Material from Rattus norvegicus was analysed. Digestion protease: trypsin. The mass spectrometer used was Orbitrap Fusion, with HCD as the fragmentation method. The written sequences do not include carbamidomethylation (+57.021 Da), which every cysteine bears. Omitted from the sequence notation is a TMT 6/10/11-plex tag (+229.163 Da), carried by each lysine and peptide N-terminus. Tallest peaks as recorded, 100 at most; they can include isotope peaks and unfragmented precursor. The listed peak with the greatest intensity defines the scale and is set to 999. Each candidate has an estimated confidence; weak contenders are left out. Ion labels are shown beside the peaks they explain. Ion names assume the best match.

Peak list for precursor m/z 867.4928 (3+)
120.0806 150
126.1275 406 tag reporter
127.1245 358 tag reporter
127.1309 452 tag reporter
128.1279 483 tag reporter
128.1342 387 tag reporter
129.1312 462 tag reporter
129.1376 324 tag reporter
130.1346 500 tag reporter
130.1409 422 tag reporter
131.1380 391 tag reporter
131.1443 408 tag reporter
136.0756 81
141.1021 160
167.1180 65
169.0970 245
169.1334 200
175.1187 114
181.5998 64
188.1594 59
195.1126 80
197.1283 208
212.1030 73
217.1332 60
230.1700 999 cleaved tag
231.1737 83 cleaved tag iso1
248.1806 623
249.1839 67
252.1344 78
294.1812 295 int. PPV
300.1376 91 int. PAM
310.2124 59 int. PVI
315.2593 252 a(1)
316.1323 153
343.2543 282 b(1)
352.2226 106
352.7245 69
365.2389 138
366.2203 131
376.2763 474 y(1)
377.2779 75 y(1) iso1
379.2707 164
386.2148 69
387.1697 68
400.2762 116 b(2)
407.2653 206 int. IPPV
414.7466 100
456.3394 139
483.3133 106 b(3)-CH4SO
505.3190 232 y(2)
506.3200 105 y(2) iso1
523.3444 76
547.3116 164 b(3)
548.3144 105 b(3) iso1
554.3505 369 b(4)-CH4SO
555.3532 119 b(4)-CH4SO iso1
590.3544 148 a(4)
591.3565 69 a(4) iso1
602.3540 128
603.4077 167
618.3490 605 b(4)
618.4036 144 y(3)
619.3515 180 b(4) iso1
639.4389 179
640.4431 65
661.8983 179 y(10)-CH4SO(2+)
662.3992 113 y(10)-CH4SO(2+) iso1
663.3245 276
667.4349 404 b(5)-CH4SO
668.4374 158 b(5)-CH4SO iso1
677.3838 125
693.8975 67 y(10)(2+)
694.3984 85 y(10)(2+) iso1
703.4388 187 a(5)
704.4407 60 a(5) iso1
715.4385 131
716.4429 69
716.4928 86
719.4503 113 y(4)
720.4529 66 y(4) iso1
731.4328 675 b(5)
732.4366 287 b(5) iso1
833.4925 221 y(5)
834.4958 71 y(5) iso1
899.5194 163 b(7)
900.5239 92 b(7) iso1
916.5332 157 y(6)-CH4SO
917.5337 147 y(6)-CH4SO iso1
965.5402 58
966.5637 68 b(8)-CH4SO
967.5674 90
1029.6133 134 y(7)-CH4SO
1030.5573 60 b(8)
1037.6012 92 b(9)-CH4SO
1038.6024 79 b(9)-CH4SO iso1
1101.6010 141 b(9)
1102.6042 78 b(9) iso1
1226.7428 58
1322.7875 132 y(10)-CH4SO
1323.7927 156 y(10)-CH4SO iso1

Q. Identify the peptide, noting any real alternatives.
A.
1) IGM[Oxidation]AIPAMAIPPVIM[Oxidation]NTLEK, probability 0.99

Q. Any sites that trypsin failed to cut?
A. No site was missed.

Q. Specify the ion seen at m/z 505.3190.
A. The peak at m/z 505.3190 belongs to y(2), i.e. the last 2 residues (EK), charge 1+.

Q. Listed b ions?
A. b1, b2, b3, b4, b5, b7, b8 and b9.

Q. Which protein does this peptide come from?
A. Sideroflexin-3 (Sfxn3, Q9JHY2), residues 233 to 252.